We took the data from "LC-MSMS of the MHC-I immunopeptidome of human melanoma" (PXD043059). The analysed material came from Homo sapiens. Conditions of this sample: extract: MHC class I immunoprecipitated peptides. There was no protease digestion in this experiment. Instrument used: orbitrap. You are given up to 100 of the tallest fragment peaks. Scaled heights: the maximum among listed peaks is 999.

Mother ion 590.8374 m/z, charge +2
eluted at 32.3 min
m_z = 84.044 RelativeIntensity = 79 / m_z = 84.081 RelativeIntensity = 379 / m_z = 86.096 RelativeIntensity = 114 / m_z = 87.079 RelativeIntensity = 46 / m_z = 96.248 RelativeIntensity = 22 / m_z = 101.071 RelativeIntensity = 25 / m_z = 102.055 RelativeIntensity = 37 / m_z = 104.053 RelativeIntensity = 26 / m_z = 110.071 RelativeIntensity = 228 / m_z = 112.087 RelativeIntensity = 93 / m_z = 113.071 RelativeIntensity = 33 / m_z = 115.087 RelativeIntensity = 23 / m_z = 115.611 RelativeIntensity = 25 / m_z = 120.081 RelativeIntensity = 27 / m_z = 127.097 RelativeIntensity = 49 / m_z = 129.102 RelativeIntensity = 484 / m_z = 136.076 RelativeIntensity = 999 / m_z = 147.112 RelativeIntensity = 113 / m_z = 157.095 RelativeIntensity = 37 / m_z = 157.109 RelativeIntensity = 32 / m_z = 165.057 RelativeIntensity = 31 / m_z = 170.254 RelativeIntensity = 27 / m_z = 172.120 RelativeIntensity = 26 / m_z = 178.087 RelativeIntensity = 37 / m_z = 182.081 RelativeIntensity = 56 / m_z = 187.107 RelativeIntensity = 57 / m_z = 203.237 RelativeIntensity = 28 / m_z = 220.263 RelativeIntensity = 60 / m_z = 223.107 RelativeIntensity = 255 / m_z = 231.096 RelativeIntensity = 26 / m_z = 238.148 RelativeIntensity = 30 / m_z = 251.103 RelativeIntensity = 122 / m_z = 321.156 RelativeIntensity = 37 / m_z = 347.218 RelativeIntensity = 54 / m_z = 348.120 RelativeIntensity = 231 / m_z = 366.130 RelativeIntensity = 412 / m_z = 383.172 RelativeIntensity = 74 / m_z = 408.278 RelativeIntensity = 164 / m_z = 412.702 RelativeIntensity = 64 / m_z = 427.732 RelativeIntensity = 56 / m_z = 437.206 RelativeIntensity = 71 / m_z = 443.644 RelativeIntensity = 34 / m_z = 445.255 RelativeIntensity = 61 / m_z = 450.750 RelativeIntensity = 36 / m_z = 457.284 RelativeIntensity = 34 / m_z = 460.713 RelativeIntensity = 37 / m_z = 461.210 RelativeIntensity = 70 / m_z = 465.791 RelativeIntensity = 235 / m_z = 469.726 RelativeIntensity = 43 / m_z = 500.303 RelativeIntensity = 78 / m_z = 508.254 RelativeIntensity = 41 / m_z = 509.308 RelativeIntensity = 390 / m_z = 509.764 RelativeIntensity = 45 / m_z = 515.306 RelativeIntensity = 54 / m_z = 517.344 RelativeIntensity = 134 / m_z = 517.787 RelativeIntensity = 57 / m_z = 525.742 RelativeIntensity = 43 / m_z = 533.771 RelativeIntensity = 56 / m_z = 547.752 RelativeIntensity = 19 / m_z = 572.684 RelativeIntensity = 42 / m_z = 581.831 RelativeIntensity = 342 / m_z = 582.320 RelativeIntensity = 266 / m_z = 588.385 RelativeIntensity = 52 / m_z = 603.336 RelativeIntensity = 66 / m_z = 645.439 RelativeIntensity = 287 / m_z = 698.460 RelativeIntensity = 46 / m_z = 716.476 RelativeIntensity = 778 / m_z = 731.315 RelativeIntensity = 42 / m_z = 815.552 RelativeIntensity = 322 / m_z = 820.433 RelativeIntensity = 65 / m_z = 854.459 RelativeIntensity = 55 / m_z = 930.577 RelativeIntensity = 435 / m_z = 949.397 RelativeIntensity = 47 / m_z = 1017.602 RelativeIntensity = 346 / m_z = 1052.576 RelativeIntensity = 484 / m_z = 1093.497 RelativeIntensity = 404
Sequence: YSDVAKRLTK - 99%
Chemical formula: C52H89N15O16 | Theoretical neutral mass: 1179.6612 Da | Precursor mass error: -0.8 ppm | Explained intensity: 69% | Protein match: Chloride intracellular channel protein 4 (CLIC4, Q9Y696) | Organism: Homo sapiens | Observed mass: 1179.660 Da | Residues whose order the peaks leave open: L8-T9
Annotated peaks: imm. K-NH3 84.081, imm. L/I 86.096, imm. R-NH3 112.087, y1-H2O 129.102, imm. Y 136.076, y1 147.112, a2 223.107, b2 251.103, b3-H2O 348.120, b3 366.130, y7 2+ 408.278, y8-NH3 2+ 457.284, y8 2+ 465.791, y9-H2O 2+ 500.303, y9 2+ 509.308, y4 517.344, b9 2+ 517.787, parent-H2O 2+ 581.831, parent-NH3 2+ 582.320, y5 645.439, y6-H2O 698.460, y6 716.476, y7 815.552, b7 820.433, y8 930.577, y9 1017.602